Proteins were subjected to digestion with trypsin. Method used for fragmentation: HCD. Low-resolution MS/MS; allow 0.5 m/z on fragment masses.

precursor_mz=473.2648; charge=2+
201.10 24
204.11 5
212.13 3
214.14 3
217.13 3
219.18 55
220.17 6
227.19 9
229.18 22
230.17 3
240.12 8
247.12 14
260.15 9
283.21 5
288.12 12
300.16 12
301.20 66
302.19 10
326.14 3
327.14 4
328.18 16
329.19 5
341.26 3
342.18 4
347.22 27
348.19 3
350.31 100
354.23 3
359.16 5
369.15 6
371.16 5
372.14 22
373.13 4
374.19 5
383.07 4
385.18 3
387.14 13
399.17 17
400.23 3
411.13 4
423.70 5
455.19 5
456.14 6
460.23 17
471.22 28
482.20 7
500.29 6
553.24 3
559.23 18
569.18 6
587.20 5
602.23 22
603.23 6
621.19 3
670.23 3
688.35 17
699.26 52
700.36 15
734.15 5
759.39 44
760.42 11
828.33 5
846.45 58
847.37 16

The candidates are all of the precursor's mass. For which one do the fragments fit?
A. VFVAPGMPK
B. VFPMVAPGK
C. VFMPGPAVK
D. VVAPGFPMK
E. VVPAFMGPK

Option B, VFPMVAPGK.

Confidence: 99%
Peaks accounted for:
- y2, 204.11
- y3, 301.20
- y4, 372.14
- y5, 471.22
- y6, 602.23
- y7, 699.26
- y7++, 350.31
- y8, 846.45
- y8++, 423.70
- b2, 247.12
- b2-H2O, 229.18
- b3-H2O, 326.14
- a2, 219.18
- y4 isotope, 373.13
- y6 isotope, 603.23
- y7 isotope, 700.36
- y8 isotope, 847.37